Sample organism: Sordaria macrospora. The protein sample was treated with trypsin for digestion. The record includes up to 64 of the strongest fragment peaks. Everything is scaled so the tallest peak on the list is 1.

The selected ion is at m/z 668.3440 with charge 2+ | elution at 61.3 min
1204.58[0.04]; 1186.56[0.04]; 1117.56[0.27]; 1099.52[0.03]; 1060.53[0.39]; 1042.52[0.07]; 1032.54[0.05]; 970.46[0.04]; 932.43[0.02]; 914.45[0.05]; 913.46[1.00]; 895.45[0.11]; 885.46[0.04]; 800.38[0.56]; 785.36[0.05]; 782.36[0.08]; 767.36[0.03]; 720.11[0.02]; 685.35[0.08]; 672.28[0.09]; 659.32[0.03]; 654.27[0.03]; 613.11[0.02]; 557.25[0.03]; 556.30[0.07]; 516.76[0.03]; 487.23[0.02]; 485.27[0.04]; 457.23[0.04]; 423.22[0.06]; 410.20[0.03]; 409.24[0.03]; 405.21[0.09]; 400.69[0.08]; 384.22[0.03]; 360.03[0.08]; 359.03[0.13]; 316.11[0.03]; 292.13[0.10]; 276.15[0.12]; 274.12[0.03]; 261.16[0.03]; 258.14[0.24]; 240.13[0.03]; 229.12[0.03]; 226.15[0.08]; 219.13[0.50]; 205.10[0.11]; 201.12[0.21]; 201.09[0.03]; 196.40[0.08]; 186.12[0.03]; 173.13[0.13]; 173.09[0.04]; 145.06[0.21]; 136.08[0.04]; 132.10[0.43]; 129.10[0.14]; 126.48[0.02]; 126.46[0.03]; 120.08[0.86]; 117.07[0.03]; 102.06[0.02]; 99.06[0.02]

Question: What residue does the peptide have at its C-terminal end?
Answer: Leucine or isoleucine, i.e. L/I.

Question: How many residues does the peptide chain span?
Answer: Residue count: 13.

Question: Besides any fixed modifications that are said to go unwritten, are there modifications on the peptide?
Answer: Negative.

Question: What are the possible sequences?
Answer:
- KPSATAEDLFGSL (99%)

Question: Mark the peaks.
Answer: [(102.06, "Imm-E"), (117.07, "int. GS-CO"), (120.08, "Imm-F"), (132.10, "y1"), (145.06, "int. GS"), (173.09, "int. AT"), (201.09, "int. AE"), (201.12, "y2-H2O"), (205.10, "int. FG"), (219.13, "y2"), (226.15, "b2"), (229.12, "int. DL"), (258.14, "y3-H2O"), (261.16, "int. LF"), (274.12, "int. FGS-H2O"), (276.15, "y3"), (292.13, "int. FGS"), (316.11, "int. AED"), (384.22, "b4"), (400.69, "b8²⁺"), (405.21, "y4-H2O"), (423.22, "y4"), (457.23, "b9²⁺"), (485.27, "b5"), (556.30, "b6"), (557.25, "int. PSATAE"), (685.35, "b7"), (782.36, "b8-H2O"), (800.38, "b8"), (895.45, "b9-H2O"), (913.46, "b9"), (1032.54, "a10"), (1042.52, "b10-H2O"), (1060.53, "b10"), (1099.52, "b11-H2O"), (1117.56, "b11"), (1186.56, "b12-H2O"), (1204.58, "b12")]

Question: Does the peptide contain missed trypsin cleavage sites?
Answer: No.

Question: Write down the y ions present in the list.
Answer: y1, y2, y3 and y4.